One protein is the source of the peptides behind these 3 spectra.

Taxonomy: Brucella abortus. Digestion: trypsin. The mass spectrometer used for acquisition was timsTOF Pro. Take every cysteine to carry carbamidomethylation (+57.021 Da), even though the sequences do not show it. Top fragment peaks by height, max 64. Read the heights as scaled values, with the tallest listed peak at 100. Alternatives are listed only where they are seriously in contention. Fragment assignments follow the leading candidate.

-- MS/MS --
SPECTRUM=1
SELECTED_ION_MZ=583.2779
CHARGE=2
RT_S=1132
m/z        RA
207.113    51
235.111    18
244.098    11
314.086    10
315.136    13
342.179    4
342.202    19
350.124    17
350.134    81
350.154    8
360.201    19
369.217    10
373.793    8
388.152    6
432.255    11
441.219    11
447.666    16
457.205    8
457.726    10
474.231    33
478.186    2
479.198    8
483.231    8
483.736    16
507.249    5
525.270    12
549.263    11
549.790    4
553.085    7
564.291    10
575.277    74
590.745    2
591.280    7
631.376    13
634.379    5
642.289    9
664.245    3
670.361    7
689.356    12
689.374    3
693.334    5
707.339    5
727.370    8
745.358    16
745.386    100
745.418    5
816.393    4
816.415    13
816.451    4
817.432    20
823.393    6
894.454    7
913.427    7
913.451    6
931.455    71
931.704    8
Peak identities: 474.231 y4 | 575.277 y5 +T | 745.386 y7 +GL | 816.415 y8 +A | 931.455 y9 +D | 235.111 b2 +AY | 350.134 b3 +D | 478.186 b5 +AG | 591.280 b6 +L | 342.179 y3-NH3 | 457.205 y4-NH3 | 670.361 y6-H2O | 727.370 y7-H2O | 913.427 y9-H2O | 207.113 a2
Proposed peptide: AYDAGLTDPSR 99%

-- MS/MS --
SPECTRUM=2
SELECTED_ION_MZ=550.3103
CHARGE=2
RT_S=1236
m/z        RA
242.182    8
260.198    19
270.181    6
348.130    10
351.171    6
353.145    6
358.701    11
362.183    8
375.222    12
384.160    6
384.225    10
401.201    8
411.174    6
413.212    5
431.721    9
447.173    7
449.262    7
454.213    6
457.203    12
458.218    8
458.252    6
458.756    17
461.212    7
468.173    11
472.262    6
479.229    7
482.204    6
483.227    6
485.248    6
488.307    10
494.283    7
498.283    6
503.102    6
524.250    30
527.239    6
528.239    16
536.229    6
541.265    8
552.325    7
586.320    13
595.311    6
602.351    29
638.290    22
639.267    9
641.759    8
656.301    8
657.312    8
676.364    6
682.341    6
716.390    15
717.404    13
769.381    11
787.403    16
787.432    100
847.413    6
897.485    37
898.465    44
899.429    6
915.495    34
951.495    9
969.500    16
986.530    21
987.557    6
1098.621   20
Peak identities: 260.198 y2 +LK | 375.222 y3 +D | 488.307 y4 +I | 602.351 y5 +N | 716.390 y6 +N | 358.701 y6++ | 787.432 y7 +A | 915.495 y8 +Q | 458.252 y8++ | 986.530 y9 +A | 384.225 b4 | 897.485 y8-H2O | 898.465 y8-NH3 | 969.500 y9-NH3 | 485.248 y9-NH3++ | 413.212 internal ANNI | 457.203 internal NNID
Proposed peptide: IAQANNIDLK 99%

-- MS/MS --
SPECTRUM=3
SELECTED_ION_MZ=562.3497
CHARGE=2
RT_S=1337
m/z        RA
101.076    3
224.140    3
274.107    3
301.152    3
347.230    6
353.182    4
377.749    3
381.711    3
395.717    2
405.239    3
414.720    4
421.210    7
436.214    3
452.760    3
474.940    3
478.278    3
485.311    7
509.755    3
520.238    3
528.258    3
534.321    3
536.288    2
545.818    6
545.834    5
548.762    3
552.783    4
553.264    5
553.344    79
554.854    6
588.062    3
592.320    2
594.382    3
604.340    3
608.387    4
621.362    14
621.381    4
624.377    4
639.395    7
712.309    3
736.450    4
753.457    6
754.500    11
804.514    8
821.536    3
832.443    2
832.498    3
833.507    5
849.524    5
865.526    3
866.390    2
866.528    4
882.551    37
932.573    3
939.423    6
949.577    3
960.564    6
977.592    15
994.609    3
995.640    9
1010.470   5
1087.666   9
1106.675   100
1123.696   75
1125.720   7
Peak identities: 485.311 y4 | 754.500 y6 +LR | 377.749 y6++ | 882.551 y7 +Q | 995.640 y8 +I | 639.395 b5 | 736.450 b6 +P | 849.524 b7 +L | 977.592 b8 +Q | 624.377 y5-NH3 | 865.526 y7-NH3 | 224.140 b2-H2O | 353.182 b3-NH3 | 621.381 b5-H2O | 832.498 b7-NH3 | 960.564 b8-NH3 | 821.536 a7 | 553.344 prec-H2O++ | 1123.696 prec | 866.528 y7-NH3 isotope
Proposed peptide: QIQLRPLQK 99%

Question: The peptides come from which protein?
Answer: ABC transporter, periplasmic substrate-binding protein (BruAb2_0753, Q577M9).

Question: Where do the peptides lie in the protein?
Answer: AYDAGLTDPSR (125-135), IAQANNIDLK (157-166), QIQLRPLQK (167-175).

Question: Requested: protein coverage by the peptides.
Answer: They cover 9% of the protein, 30 of its 340 residues.